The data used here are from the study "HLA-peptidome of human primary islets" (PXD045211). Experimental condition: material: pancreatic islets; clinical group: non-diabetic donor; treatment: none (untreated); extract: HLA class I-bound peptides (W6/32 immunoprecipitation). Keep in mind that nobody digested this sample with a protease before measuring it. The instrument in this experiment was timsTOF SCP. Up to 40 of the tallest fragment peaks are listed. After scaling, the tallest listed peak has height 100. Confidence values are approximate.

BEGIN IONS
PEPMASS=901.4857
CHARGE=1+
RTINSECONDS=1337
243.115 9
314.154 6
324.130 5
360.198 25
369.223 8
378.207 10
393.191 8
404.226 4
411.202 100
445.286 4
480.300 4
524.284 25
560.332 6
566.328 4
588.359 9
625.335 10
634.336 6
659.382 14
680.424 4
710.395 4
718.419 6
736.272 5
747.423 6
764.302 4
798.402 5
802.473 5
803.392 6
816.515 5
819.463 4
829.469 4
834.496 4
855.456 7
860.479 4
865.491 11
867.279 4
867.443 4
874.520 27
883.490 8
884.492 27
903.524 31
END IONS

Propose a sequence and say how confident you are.
LYTLPASH (confidence 0.99)

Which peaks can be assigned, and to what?
ion	m/z
y2	243.115
y3	314.154
y4	411.202
y5	524.284
y6	625.335
b3	378.207
b5	588.359
b6	659.382
y4-H2O	393.191
prec-H2O	883.490
int(LPAS)	369.223

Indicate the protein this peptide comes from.
Tuberin (TSC2, P49815), residues 575 to 582.

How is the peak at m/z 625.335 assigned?
What appears at m/z 625.335 is y6, namely the last 6 residues (TLPASH), charge 1+.